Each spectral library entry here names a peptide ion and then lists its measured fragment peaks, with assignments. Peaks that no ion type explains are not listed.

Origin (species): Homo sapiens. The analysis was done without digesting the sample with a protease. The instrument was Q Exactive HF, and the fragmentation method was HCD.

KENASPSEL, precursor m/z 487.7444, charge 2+
70.066 451 imm. P
84.045 167 imm. E-H2O
84.081 327 imm. K-NH3
86.097 999 imm. L/I
102.055 451 imm. E
132.102 831 y1
240.134 73 b2-H2O
243.134 449 y2-H2O
296.125 69 int PSE-H2O
314.135 99 int PSE
443.221 68 b4
445.229 78 y4
512.246 139 b5-H2O
513.232 99 b5-NH3
530.257 260 b5
696.329 213 b7-H2O
714.340 137 b7
843.384 156 b8
Confidence in the match: 95%

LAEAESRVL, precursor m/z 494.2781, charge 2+
72.082 366 imm. V
84.045 64 imm. E-H2O
86.097 999 imm. L/I
102.056 145 imm. E
132.102 168 y1
157.134 688 a2
173.092 153 int AE-CO
183.077 55 int AE-H2O
185.129 671 b2
189.087 33 int ES-CO
201.087 249 int AE
217.082 38 int ES
272.124 45 int AEA
314.171 102 b3
387.272 43 y3
457.278 368 y4-NH3
474.305 315 y4
585.337 37 y5-H2O
603.347 253 y5
674.384 500 y6
785.420 95 y7-H2O
803.427 610 y7
874.463 217 y8
Confidence in the match: 99%

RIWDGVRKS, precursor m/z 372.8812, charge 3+
84.081 438 imm. K-NH3
86.097 937 imm. L/I
88.040 202 y1-H2O
106.050 207 y1
159.092 556 imm. W
228.640 112 b3²⁺
242.198 237 a2
264.666 97 y5-H2O²⁺
270.193 559 b2
273.672 999 y5²⁺
366.877 333 prec-H2O³⁺
390.245 235 y3
441.294 192 int GVRK
456.272 211 b3
489.315 131 y4
506.297 235 b8²⁺
546.336 565 y5
571.299 663 b4
628.320 197 b5
661.362 299 y6
Confidence in the match: 99%

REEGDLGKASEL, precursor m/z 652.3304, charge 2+
141.066 60 int AS-H2O
159.077 121 int AS
171.113 67 int LG
186.124 255 int GK
189.087 146 int SE-CO
217.082 415 int SE
243.134 307 y2-H2O
270.109 181 int ASE-H2O
288.119 84 int ASE
348.177 97 y3
415.194 105 b3
434.221 63 b8-H2O²⁺
469.739 947 b9-H2O²⁺
478.745 808 b9²⁺
513.256 209 b10-H2O²⁺
522.260 532 b10²⁺
547.310 87 y5
577.777 340 b11-H2O²⁺
586.321 61 y6-H2O
586.782 555 b11²⁺
587.241 912 b5
604.334 96 y6
643.324 458 prec-H2O²⁺
700.327 569 b6
717.415 189 y7
757.349 999 b7
868.421 64 b8-NH3
885.445 720 b8
928.488 112 a9
938.472 74 b9-H2O
956.482 332 b9
1025.500 63 b10-H2O
1043.514 98 b10
Confidence in the match: 99%

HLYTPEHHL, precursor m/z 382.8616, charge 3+
84.045 95 imm. E-H2O
86.097 569 imm. L/I
102.055 100 imm. E
110.072 999 imm. H
132.102 87 y1
136.076 206 imm. Y
223.156 310 a2
251.150 673 b2
267.109 125 int EH
269.161 365 y2
275.125 137 int HH
316.661 202 y5²⁺
364.161 109 int PEH
386.158 57 int EHH-H2O
396.204 551 b3-H2O
404.167 71 int EHH
406.220 187 y3
414.214 346 b3
497.251 168 b4-H2O
501.221 77 int PEHH
515.260 146 b4
517.252 90 y4-H2O
535.262 71 y4
632.315 189 y5
Confidence in the match: 99%